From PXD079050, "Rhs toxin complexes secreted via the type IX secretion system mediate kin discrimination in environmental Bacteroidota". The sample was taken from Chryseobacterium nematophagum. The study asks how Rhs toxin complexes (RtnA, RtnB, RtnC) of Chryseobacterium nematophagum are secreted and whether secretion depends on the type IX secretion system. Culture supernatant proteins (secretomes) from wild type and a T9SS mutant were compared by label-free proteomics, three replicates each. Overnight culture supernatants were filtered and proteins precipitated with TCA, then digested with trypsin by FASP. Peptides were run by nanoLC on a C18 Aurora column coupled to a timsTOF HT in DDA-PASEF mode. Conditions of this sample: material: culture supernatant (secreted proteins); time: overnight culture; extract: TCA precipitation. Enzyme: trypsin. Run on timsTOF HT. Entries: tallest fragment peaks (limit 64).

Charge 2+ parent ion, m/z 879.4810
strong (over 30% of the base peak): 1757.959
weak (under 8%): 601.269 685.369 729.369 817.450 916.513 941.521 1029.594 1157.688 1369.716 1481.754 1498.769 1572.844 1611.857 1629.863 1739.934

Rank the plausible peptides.
KGHYDKIVSNVQEIK
Confidence in the match: 99%
Alternatives: none close

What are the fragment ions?
601.269,b5
685.369,b12²⁺
729.369,b6
817.450,y7
916.513,y8
941.521,b8
1029.594,y9
1157.688,y10
1369.716,b12
1481.754,b13-NH3
1498.769,b13
1572.844,y13
1611.857,b14
1629.863,y14
1757.959,parent